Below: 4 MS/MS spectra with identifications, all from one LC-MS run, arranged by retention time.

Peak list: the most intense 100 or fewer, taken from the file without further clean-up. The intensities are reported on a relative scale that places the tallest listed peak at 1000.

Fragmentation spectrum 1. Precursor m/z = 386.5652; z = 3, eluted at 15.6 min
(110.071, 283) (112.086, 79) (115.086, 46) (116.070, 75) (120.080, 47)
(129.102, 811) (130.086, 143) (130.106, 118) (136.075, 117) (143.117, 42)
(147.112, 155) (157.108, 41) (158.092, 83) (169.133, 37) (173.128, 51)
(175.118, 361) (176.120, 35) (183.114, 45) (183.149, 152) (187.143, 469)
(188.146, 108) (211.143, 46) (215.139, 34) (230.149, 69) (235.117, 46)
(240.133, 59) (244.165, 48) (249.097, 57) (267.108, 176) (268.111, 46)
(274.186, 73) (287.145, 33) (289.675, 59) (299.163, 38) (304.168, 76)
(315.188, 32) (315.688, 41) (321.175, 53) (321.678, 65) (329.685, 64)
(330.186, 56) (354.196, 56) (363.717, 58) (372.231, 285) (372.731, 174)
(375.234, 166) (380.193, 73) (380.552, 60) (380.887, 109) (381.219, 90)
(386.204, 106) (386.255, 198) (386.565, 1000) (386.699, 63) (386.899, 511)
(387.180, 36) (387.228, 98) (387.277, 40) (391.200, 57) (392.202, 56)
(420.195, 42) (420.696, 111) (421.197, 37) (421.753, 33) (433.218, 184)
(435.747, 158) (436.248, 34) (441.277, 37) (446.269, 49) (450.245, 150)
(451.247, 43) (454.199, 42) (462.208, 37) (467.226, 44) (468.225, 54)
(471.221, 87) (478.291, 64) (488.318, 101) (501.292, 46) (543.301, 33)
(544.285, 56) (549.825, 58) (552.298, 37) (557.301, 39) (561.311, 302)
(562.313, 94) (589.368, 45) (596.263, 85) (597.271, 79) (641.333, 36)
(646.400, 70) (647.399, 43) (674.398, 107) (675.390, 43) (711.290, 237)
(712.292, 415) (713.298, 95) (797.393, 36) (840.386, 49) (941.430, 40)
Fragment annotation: 175.118 y1; 375.234 y3; 488.318 y4; 589.368 y5; 501.292 y8^2+; 157.108 b2^2+; 435.747 b7^2+; 158.092 y1-NH3; 552.298 b4-NH3; 380.887 parent-NH3^3+; 386.565 parent^3+; 112.086 Imm-R-NH3; 176.120 y1 isotope; 381.219 parent-NH3^3+ isotope; 386.899 parent^3+ isotope; 436.248 b7^2+ isotope
First choice: RRQQTLSLR
Assignment confidence: high
Formula: C47H88N20O14 | Precursor error: -4.4 ppm | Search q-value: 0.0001

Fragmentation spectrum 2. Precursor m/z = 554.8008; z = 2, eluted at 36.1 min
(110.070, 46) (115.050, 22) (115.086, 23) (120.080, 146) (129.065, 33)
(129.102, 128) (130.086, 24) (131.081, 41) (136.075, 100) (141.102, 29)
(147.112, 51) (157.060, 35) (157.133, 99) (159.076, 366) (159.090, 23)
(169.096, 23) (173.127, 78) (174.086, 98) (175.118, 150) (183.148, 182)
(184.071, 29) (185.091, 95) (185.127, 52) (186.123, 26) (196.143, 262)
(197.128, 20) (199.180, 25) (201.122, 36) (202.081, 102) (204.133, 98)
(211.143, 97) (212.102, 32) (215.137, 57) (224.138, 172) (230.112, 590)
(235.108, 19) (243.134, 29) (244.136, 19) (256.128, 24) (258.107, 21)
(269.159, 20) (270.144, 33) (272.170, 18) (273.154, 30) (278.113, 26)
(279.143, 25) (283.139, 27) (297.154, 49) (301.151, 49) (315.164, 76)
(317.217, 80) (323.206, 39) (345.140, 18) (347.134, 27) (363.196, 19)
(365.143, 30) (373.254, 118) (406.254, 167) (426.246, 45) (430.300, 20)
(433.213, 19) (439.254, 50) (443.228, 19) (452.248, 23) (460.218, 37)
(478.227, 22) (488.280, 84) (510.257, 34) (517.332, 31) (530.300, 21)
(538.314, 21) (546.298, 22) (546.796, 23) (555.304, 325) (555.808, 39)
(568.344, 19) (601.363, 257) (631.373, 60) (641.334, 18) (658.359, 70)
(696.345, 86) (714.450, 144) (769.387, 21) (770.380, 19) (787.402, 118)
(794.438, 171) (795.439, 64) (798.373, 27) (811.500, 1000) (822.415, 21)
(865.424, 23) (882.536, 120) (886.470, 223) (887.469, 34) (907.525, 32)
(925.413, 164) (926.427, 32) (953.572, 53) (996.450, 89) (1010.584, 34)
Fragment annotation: 147.112 y1; 204.133 y2; 317.217 y3; 430.300 y4; 517.332 y5; 631.373 y6; 794.438 y7; 907.525 y8; 202.081 b2; 315.164 b3; 478.227 b4; 129.102 y1-H2O; 130.086 y1-NH3; 186.123 y2-H2O; 184.071 b2-H2O; 297.154 b3-H2O; 460.218 b4-H2O; 174.086 a2; 136.075 Imm-Y; 795.439 y7 isotope
First choice: NSIYNSILGK
Assignment confidence: high
Formula: C49H81N13O16 | Precursor error: -4.8 ppm | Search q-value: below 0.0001

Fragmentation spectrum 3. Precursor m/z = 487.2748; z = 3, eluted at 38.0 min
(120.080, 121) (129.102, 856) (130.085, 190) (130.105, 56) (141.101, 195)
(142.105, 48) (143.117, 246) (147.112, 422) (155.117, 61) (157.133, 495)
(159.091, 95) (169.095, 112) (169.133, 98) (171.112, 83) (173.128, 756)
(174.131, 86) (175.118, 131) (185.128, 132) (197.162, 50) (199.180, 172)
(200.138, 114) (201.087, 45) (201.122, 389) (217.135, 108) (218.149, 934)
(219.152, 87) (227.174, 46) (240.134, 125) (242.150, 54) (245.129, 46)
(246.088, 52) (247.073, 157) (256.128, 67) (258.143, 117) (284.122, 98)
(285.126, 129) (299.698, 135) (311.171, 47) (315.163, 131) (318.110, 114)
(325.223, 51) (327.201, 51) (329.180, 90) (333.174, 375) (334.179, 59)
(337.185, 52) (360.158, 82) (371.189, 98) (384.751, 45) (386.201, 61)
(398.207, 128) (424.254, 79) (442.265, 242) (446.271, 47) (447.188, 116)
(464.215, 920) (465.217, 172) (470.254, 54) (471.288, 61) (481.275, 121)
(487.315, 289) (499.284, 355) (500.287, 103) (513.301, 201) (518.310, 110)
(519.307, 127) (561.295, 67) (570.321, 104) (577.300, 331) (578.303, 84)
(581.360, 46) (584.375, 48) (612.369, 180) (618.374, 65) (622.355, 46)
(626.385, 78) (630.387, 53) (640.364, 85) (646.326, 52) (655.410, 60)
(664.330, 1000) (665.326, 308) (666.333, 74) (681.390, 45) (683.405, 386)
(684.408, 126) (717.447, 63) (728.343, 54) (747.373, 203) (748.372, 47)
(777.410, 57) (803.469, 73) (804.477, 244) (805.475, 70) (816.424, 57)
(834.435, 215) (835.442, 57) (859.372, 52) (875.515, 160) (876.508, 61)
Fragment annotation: 147.112 y1; 218.149 y2; 333.174 y3; 464.215 y4; 577.300 y5; 664.330 y6; 777.410 y7; 834.435 y8; 185.128 b2; 442.265 b4; 513.301 b5; 626.385 b6; 683.405 b7; 129.102 y1-H2O; 130.085 y1-NH3; 200.138 y2-H2O; 201.122 y2-NH3; 315.163 y3-H2O; 447.188 y4-NH3; 646.326 y6-H2O; 816.424 y8-H2O; 424.254 b4-H2O; 157.133 a2; 655.410 a7; 481.275 parent-H2O^3+; 143.117 internal LG-CO; 171.112 internal LG; 201.087 internal EA; 217.135 internal IM-CO; 240.134 internal KE-H2O; 242.150 internal ALG; 245.129 internal IM; 247.073 internal MD; 258.143 internal KE; 311.171 internal KEA-H2O; 318.110 internal MDA; 329.180 internal KEA; 360.158 internal IMD; 371.189 internal EALG; 130.105 y1-H2O isotope; 219.152 y2 isotope; 334.179 y3 isotope; 465.217 y4 isotope; 578.303 y5 isotope; 684.408 b7 isotope; 835.442 y8 isotope
First choice: AIKEALGLSIMDAK
Assignment confidence: very high
Formula: C64H114N16O20S | Precursor error: -6.2 ppm | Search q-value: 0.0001

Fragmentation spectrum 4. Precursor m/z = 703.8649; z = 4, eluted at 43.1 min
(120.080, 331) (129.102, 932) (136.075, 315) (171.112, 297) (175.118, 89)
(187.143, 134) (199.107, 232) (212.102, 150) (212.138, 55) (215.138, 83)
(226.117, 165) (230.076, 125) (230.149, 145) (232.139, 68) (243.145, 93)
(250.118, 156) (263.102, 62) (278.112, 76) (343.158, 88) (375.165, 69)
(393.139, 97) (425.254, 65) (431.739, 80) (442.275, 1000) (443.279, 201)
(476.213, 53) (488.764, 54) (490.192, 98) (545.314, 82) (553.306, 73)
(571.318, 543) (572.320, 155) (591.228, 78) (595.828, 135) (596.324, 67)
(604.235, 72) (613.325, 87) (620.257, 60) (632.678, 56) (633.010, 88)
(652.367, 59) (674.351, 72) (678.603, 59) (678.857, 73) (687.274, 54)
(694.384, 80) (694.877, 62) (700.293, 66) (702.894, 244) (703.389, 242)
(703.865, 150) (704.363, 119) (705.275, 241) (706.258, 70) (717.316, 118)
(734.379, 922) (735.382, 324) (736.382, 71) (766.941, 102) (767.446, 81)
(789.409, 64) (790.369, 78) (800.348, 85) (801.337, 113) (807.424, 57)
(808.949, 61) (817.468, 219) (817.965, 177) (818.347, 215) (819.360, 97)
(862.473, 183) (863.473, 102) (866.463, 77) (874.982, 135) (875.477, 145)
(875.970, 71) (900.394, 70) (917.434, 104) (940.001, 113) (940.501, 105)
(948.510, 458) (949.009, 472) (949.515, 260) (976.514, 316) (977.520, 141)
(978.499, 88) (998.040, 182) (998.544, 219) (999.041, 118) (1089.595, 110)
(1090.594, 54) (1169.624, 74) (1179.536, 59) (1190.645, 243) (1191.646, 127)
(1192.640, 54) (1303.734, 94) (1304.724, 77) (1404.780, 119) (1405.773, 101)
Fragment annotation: 175.118 y1; 232.139 y2; 442.275 y4; 571.318 y5; 734.379 y6; 862.473 y7; 431.739 y7^2+; 976.514 y8; 488.764 y8^2+; 1089.595 y9; 1190.645 y10; 595.828 y10^2+; 1303.734 y11; 652.367 y11^2+; 1404.780 y12; 766.941 y13^2+; 817.468 y14^2+; 874.982 y15^2+; 948.510 y16^2+; 632.678 y16^3+; 998.040 y17^2+; 678.603 y23^4+; 199.107 b2; 476.213 b4; 917.434 b8; 1179.536 b10; 425.254 y4-NH3; 553.306 y5-H2O; 694.384 y12-NH3^2+; 808.949 y14-NH3^2+; 866.463 y15-NH3^2+; 940.001 y16-NH3^2+; 687.274 b6-H2O; 800.348 b7-H2O; 801.337 b7-NH3; 900.394 b8-NH3; 171.112 a2; 703.865 parent^4+; 187.143 internal TI-CO; 212.102 internal PN; 212.138 internal TK-H2O; 215.138 internal TI; 230.076 internal DN; 230.149 internal TK; 243.145 internal NK; 250.118 internal NY-CO; 263.102 internal FD; 278.112 internal NY; 343.158 internal DNL; 375.165 internal PNY; 393.139 internal NYD; 490.192 internal PNYD; 604.235 internal PNYDN; 717.316 internal PNYDNL; 120.080 Imm-F; 136.075 Imm-Y; 443.279 y4 isotope; 572.320 y5 isotope; 596.324 y10^2+ isotope; 633.010 y16^3+ isotope; 678.857 y23^4+ isotope; 735.382 y6 isotope; 736.382 y6 2nd isotope; 767.446 y13^2+ isotope; 817.965 y14^2+ isotope; 863.473 y7 isotope; 875.477 y15^2+ isotope; 940.501 y16-NH3^2+ isotope; 949.009 y16^2+ isotope; 949.515 y16^2+ 2nd isotope; 977.520 y8 isotope; 998.544 y17^2+ isotope; 999.041 y17^2+ 2nd isotope; 1090.594 y9 isotope; 1191.646 y10 isotope; 1192.640 y10 2nd isotope; 1405.773 y12 isotope
First choice: TPNYDNLVFDTKTITINKYEPLGR
Assignment confidence: very high
Formula: C127H198N32O40 | Precursor error: -4.9 ppm | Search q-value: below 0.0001

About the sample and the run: The proteins had been digested by trypsin. Fragmentation: HCD; instrument: Orbitrap Exploris 480.